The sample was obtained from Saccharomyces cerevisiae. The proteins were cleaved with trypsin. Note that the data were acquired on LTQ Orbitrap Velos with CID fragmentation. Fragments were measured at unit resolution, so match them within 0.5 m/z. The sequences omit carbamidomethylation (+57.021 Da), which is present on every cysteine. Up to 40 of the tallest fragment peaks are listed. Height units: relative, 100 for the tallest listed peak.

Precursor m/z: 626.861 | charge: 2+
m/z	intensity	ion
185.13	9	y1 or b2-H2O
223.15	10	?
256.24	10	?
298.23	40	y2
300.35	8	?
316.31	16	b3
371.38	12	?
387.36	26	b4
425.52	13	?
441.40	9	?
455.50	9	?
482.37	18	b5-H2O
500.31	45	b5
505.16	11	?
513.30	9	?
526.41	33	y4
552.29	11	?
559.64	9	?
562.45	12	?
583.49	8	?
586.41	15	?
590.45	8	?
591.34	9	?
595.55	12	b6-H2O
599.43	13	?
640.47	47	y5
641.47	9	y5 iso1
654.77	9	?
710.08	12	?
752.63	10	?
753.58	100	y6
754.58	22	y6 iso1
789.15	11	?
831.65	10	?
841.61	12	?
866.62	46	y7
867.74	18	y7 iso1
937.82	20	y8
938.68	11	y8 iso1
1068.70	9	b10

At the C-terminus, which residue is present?
Arginine, R.

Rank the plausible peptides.
DSLALINDLLR(+10.01), near certain

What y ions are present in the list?
y2, y4, y5, y6, y7 and y8.

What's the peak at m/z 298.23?
Ion: y2. m/z: 298.23. Corresponds to the last 2 residues (LR), charge 1+.

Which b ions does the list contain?
b3, b4, b5 and b10.